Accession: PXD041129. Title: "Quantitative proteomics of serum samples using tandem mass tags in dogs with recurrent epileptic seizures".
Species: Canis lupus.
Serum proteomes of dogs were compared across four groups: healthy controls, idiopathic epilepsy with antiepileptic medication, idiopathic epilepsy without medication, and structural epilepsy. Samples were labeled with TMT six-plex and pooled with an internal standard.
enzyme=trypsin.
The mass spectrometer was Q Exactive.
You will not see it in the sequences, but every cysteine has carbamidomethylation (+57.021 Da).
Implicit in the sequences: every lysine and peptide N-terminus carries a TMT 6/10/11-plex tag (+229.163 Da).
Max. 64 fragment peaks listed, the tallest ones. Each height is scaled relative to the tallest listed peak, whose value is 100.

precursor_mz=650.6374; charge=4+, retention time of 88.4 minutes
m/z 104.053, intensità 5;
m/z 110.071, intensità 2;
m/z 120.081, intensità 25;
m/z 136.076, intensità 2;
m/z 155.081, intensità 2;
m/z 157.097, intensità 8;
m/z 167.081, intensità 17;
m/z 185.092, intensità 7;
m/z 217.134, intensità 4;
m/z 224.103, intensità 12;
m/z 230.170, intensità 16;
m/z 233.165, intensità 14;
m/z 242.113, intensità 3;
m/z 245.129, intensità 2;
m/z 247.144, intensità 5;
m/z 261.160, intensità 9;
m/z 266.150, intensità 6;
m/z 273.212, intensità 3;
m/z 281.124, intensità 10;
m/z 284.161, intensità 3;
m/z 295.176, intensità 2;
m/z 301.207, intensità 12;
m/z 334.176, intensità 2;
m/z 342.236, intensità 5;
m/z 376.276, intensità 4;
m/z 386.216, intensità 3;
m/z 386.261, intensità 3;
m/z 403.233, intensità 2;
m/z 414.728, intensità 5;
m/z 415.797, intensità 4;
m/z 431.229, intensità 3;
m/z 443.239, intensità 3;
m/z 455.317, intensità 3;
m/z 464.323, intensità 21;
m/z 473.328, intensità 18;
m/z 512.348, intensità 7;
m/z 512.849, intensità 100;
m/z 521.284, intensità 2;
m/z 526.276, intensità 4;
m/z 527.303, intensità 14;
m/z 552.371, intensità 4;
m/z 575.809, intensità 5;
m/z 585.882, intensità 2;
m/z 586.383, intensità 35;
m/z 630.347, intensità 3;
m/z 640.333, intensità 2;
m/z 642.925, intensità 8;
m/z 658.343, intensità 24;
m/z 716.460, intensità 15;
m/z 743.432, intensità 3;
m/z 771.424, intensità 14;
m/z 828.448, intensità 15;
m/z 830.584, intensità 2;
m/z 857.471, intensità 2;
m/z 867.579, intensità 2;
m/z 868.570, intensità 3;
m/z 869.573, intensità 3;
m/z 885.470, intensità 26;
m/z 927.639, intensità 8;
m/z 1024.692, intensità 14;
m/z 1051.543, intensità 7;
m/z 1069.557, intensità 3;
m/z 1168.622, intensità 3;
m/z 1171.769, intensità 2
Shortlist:
* APEMLGGPSVFIFPPKPK: 0.99
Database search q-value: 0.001; Order not fixed by the main ion series: P2-E3, P8-S9
Peak identities: {"104.053": "imm. M", "120.081": "imm. F", "155.081": "int. GP", "157.097": "int. PS-CO", "167.081": "int. PS-H2O", "185.092": "int. PS", "217.134": "int. FP-CO", "224.103": "int. GPS-H2O", "230.170": "cleaved tag", "233.165": "int. FI-CO", "242.113": "int. GPS", "245.129": "int. FP", "247.144": "int. VF", "261.160": "int. FI", "266.150": "int. PSV-H2O", "273.212": "a_1", "284.161": "int. PSV", "301.207": "b_1", "334.176": "int. SVF", "342.236": "y_5 3+", "376.276": "y_1", "415.797": "y_3 2+", "431.229": "int. PSVF", "455.317": "y_2-H2O", "464.323": "y_4 2+", "473.328": "y_2", "512.849": "y_5 2+", "527.303": "b_3", "552.371": "int. PPK", "586.383": "y_6 2+", "630.347": "a_4", "640.333": "b_4-H2O", "642.925": "y_7 2+", "658.343": "b_4", "716.460": "y_8 2+", "743.432": "a_5", "771.424": "b_5", "828.448": "b_6", "830.584": "y_3", "857.471": "a_7", "885.470": "b_7", "927.639": "y_4", "1024.692": "y_5", "1051.543": "b_9-H2O", "1069.557": "b_9", "1168.622": "b_10", "1171.769": "y_6"}